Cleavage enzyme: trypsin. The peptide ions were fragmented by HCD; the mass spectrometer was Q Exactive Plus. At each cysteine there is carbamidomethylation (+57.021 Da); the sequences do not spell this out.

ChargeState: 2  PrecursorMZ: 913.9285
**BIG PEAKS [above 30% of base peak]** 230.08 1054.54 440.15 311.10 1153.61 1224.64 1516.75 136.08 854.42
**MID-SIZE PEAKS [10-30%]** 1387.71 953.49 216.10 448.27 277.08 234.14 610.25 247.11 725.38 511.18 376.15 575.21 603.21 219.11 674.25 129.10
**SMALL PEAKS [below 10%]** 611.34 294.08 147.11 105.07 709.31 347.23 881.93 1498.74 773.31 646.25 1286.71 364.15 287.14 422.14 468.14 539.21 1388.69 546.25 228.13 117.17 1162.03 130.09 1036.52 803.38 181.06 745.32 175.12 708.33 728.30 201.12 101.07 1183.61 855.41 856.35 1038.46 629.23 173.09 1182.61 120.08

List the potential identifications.
YM[Oxidation]EYAVTVENYTLSK
Reliability: confident, 99%

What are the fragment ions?
129.10: y1-H2O, 130.09: y1-NH3, 136.08: immonium Y, 147.11: y1, 201.12: int VT, 234.14: y2, 247.11: b2-CH4SO, 277.08: int M[Oxidation]E, 311.10: b2, 347.23: y3, 364.15: int EYA, 376.15: b3-CH4SO, 422.14: b3-H2O, 440.15: b3, 448.27: y4, 511.18: int M[Oxidation]EYA, 575.21: a4, 603.21: b4, 610.25: b5-CH4SO, 611.34: y5, 646.25: a5, 674.25: b5, 709.31: b6-CH4SO, 725.38: y6, 745.32: a6, 773.31: b6, 854.42: y7, 856.35: b7-H2O, 881.93: parent-CH4SO++, 953.49: y8, 1036.52: y9-H2O, 1054.54: y9, 1153.61: y10, 1224.64: y11, 1387.71: y12, 1498.74: y13-H2O, 1516.75: y13

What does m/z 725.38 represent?
m/z 725.38 represents y6, namely the last 6 residues (NYTLSK), charge 1+.